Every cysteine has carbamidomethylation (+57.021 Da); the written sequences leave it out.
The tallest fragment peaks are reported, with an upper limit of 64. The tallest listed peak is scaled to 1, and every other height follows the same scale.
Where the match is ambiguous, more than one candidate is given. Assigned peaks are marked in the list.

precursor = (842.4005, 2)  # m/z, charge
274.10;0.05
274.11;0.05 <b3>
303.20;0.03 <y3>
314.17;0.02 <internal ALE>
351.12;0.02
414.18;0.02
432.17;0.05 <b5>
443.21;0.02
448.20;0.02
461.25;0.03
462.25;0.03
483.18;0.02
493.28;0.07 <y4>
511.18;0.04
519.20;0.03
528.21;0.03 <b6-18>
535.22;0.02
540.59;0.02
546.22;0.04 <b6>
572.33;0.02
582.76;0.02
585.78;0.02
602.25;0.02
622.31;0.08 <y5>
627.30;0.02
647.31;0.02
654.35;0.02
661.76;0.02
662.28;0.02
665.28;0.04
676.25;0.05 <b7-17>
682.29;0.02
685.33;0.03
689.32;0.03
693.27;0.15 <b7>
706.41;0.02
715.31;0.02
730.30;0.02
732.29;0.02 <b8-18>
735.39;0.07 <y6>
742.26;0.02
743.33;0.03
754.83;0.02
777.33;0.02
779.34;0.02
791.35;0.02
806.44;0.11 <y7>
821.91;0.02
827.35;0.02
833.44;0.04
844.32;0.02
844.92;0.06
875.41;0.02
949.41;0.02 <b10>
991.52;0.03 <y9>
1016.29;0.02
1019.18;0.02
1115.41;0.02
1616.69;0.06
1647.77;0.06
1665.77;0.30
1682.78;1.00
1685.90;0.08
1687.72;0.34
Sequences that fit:
  TGDGTNFGQALEW[+3.9949]GVK, highly likely
Monoisotopic mass: 1682.7900 Da; Error: -2.1 ppm; Bond coverage: 9 of 15; Protein match: Tetratricopeptide TPR_2 repeat protein (Amuc_0025, B2UL83); Species: Akkermansia muciniphila; Residues the ladder does not order: T1-D3, G4-T5, G8-Q9, G14-K16

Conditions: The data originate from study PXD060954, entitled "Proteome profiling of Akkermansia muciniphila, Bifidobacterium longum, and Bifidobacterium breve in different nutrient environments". The biological material was derived from Akkermansia muciniphila ATCC BAA-835. The sample: strain: ATCC BAA-835; treatment: monoculture; medium: BHI base medium; material: cell pellet; time: 24 h. Proteins were cut into peptides with trypsin. Measured on timsTOF Pro.